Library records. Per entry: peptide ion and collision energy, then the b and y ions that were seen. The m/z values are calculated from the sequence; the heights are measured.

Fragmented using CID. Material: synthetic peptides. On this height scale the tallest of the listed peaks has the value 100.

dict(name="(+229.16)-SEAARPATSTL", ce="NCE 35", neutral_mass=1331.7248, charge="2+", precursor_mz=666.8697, x=[233.150, 317.202, 372.714, 421.229, 446.245, 456.759, 507.283, 517.282, 550.799, 588.319, 589.319, 601.322, 744.420, 745.420, 816.457, 841.473, 887.495, 912.510, 1013.558, 1016.537, 1100.590, 1201.637], ab=[8.8, 23.5, 22.1, 4.4, 66.2, 13.2, 16.2, 32.3, 29.4, 51.5, 57.4, 80.9, 55.9, 17.7, 27.9, 1.5, 100.0, 4.4, 4.4, 38.2, 5.9, 2.9], ion=["y2", "b1", "b5++", "y4", "b2", "b7++", "b8++", "b3", "b9++", "b4", "y6", "b10++", "b5", "y7", "y8", "b6", "y9", "b7", "b8", "y10", "b9", "b10"])

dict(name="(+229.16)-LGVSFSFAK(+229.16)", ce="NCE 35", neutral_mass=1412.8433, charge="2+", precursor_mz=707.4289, x=[343.254, 376.276, 400.276, 447.313, 499.344, 536.305, 586.376, 594.381, 681.413, 733.445, 820.477, 828.482, 915.514, 967.545, 1014.582, 1038.582, 1071.604], ab=[29.0, 26.0, 40.0, 23.0, 52.0, 2.0, 30.0, 27.0, 37.0, 24.0, 20.0, 39.0, 100.0, 16.0, 23.0, 20.0, 74.0], ion=["b1", "y1", "b2", "y2", "b3", "y8++", "b4", "y3", "y4", "b5", "b6", "y5", "y6", "b7", "y7", "b8", "y8"])

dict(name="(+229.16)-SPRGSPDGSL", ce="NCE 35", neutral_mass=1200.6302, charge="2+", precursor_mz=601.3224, x=[317.202, 357.708, 406.235, 463.748, 488.235, 492.259, 535.775, 570.356, 575.267, 885.442], ab=[3.0, 2.0, 1.0, 100.0, 5.0, 3.0, 8.0, 4.0, 1.0, 4.0], ion=["b1", "b5++", "b6++", "b7++", "y5", "b8++", "b9++", "b3", "y6", "y9"])

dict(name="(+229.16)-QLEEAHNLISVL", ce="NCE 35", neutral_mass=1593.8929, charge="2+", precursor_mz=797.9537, x=[469.251, 526.272, 582.814, 600.355, 639.356, 682.872, 729.398, 732.406, 937.494, 1051.537], ab=[3.0, 13.6, 22.7, 3.0, 100.0, 22.7, 7.6, 10.6, 4.5, 1.5], ion=["b6++", "b7++", "b8++", "b3", "b9++", "b10++", "b4", "b11++", "b6", "b7"])

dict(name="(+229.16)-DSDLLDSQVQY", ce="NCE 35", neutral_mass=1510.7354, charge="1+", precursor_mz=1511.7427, x=[547.256, 660.340, 773.424, 888.451, 965.494, 975.483, 1103.542, 1167.553, 1202.610, 1330.669], ab=[28.0, 13.0, 19.0, 100.0, 1.0, 14.0, 53.0, 2.0, 68.0, 63.0], ion=["b3", "b4", "b5", "b6", "y8", "b7", "b8", "y10", "b9", "b10"])

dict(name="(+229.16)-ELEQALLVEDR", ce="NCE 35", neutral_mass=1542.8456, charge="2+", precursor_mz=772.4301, x=[290.146, 316.174, 359.213, 419.188, 472.297, 518.257, 536.785, 593.327, 601.339, 631.341, 729.398, 744.425, 800.435, 815.462, 913.519, 943.521, 1026.603, 1072.563, 1125.672, 1185.647, 1254.714, 1369.741], ab=[38.0, 2.0, 49.0, 10.0, 33.0, 20.0, 2.0, 2.0, 71.0, 27.0, 51.0, 42.0, 64.0, 23.0, 80.0, 55.0, 75.0, 43.0, 51.0, 58.0, 60.0, 100.0], ion=["y2", "y5++", "b1", "y3", "b2", "y4", "y9++", "y10++", "b3", "y5", "b4", "y6", "b5", "y7", "b6", "y8", "b7", "y9", "b8", "y10", "b9", "b10"])

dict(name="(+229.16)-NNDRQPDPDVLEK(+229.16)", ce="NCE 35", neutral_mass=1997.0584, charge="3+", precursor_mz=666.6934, x=[365.196, 376.276, 429.225, 505.318, 535.265, 573.283, 583.791, 618.402, 635.348, 641.305, 690.839, 713.399, 717.471, 747.381, 811.902, 929.551, 1069.522], ab=[2.0, 4.0, 2.0, 3.0, 100.0, 6.0, 2.0, 4.0, 19.0, 17.0, 2.0, 5.0, 11.0, 2.0, 4.0, 40.0, 1.0], ion=["b4++", "y1", "b5++", "y2", "b7++", "b3", "b8++", "y3", "y9++", "b9++", "b10++", "y10++", "y4", "b11++", "b12++", "y6", "b7"])

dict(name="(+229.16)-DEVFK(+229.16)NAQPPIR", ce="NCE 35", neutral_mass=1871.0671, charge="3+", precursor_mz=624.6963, x=[345.197, 385.256, 474.240, 482.309, 539.321, 573.308, 576.856, 596.342, 610.367, 631.861, 650.390, 681.404, 695.890, 699.925, 720.377, 744.417, 764.446, 792.943, 795.447, 849.485, 1390.773], ab=[15.0, 1.0, 12.0, 22.0, 10.0, 9.0, 4.0, 26.0, 11.0, 9.0, 10.0, 19.0, 100.0, 20.0, 4.0, 6.0, 40.0, 3.0, 8.0, 30.0, 4.0], ion=["b1", "y3", "b2", "y4", "b5++", "b3", "y8++", "b6++", "y5", "b7++", "y9++", "y6", "b8++", "y10++", "b4", "b9++", "y11++", "b10++", "y7", "b11++", "b8"])

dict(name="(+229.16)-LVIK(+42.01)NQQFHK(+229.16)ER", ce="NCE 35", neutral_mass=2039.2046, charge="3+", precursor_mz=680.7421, x=[304.162, 331.213, 343.254, 363.260, 399.743, 420.281, 442.323, 473.277, 484.311, 537.306, 548.340, 555.407, 601.336, 621.874, 658.357, 661.419, 690.404, 725.512, 743.410, 798.478, 799.952, 839.555, 849.486, 869.032, 933.554, 945.547, 967.614, 1073.605, 1095.672, 1201.664, 1242.741, 1315.707, 1379.800, 1485.812], ab=[4.0, 3.0, 31.0, 5.0, 5.0, 4.0, 26.0, 11.0, 7.0, 6.0, 7.0, 21.0, 13.0, 4.0, 31.0, 61.0, 4.0, 19.0, 27.0, 16.0, 49.0, 13.0, 76.0, 13.0, 100.0, 14.0, 9.0, 5.0, 7.0, 4.0, 6.0, 4.0, 1.0, 2.0], ion=["y2", "y3++", "b1", "b4++", "y4++", "b5++", "b2", "y5++", "b6++", "y6++", "b7++", "b3", "y7++", "b8++", "y8++", "y3", "b9++", "b4", "y9++", "y4", "y10++", "b5", "y11++", "b10++", "b11++", "y5", "b6", "y6", "b7", "y7", "b8", "y8", "b9", "y9"])

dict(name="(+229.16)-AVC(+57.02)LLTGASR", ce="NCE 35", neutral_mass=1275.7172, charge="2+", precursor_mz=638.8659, x=[246.132, 262.151, 301.207, 302.674, 333.188, 359.216, 390.210, 400.276, 439.232, 491.257, 560.306, 604.341, 673.390, 717.425, 786.474, 877.456, 887.522, 944.544, 976.524, 1015.581, 1102.613], ab=[2.0, 2.0, 65.0, 4.0, 2.0, 2.0, 15.0, 50.0, 2.0, 25.0, 48.0, 37.0, 66.0, 22.0, 78.0, 100.0, 49.0, 20.0, 77.0, 39.0, 30.0], ion=["y5++", "y2", "b1", "y6++", "y3", "y7++", "y4", "b2", "y8++", "y5", "b3", "y6", "b4", "y7", "b5", "y8", "b6", "b7", "y9", "b8", "b9"])

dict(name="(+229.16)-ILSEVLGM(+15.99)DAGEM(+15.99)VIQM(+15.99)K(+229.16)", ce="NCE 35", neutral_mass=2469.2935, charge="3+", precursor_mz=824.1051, x=[326.189, 343.254, 376.276, 382.731, 432.265, 456.338, 505.782, 523.311, 543.370, 570.304, 598.814, 634.333, 651.370, 672.413, 691.846, 764.454, 765.364, 771.481, 793.875, 850.417, 863.522, 884.565, 899.951, 941.587, 964.472, 1007.988, 1010.558, 1064.531, 1088.622, 1139.600, 1196.622, 1203.649, 1267.659, 1274.686, 1331.708, 1382.686, 1460.750, 1607.786, 1706.854, 1819.938], ab=[4.3, 11.4, 100.0, 8.6, 20.0, 12.9, 24.3, 60.0, 10.0, 5.7, 17.1, 32.8, 95.7, 14.3, 24.3, 82.8, 32.8, 51.4, 58.5, 15.7, 18.6, 77.1, 14.3, 20.0, 5.7, 4.3, 30.0, 11.4, 41.4, 7.1, 12.9, 18.6, 2.9, 42.9, 12.9, 2.9, 21.4, 2.9, 7.1, 4.3], ion=["y3++", "b1", "y1", "y4++", "y5++", "b2", "y6++", "y2", "b3", "y7++", "y8++", "y9++", "y3", "b4", "y10++", "y4", "y11++", "b5", "y12++", "y13++", "y5", "b6", "y14++", "b7", "y15++", "y16++", "y6", "y17++", "b8", "y7", "y8", "b9", "y9", "b10", "b11", "y10", "b12", "b13", "b14", "b15"])

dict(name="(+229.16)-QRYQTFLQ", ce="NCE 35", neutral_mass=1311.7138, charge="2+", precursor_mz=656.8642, x=[260.160, 358.229, 403.230, 407.229, 453.753, 508.277, 514.330, 527.288, 583.830, 636.335, 677.393, 805.452, 906.500, 955.500, 1053.568, 1166.652], ab=[5.0, 2.0, 4.0, 1.0, 8.0, 2.0, 5.0, 67.0, 100.0, 2.0, 2.0, 6.0, 4.0, 4.0, 13.0, 17.0], ion=["y2", "b1", "b4++", "y3", "b5++", "y4", "b2", "b6++", "b7++", "y5", "b3", "b4", "b5", "y7", "b6", "b7"])

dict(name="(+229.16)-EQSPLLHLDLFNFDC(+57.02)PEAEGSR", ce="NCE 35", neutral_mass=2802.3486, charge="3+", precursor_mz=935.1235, x=[319.172, 359.213, 448.215, 487.271, 517.795, 519.252, 574.303, 584.240, 631.851, 641.262, 648.295, 671.356, 688.393, 745.348, 761.927, 771.338, 784.440, 818.948, 828.852, 885.394, 892.483, 897.524, 905.378, 949.996, 953.923, 1010.465, 1020.405, 1030.011, 1034.583, 1067.007, 1078.538, 1115.533, 1143.059, 1147.667, 1159.050, 1167.474, 1178.578, 1223.079, 1243.099, 1262.694, 1271.610, 1281.516, 1315.126, 1375.778, 1428.585, 1522.847, 1541.669, 1656.696, 1769.780, 1898.985], ab=[8.0, 4.0, 8.0, 4.0, 54.0, 12.0, 32.0, 1.0, 100.0, 2.0, 4.0, 3.0, 84.0, 39.0, 43.0, 2.0, 31.0, 63.0, 2.0, 4.0, 61.0, 75.0, 64.0, 56.0, 13.0, 3.0, 46.0, 49.0, 12.0, 1.0, 2.0, 4.0, 17.0, 5.0, 3.0, 33.0, 16.0, 1.0, 32.0, 5.0, 3.0, 48.0, 7.0, 2.0, 31.0, 2.0, 13.0, 16.0, 7.0, 1.0], ion=["y3", "b1", "y4", "b2", "b7++", "y5", "b3", "y10++", "b9++", "y11++", "y6", "b4", "b10++", "y7", "b11++", "y13++", "b5", "b12++", "y14++", "y15++", "b13++", "b6", "y8", "b14++", "y16++", "y17++", "y9", "b15++", "b7", "y18++", "b16++", "y19++", "b17++", "b8", "y20++", "y10", "b18++", "y21++", "b19++", "b9", "b20++", "y11", "b21++", "b10", "y12", "b11", "y13", "y14", "y15", "b14"])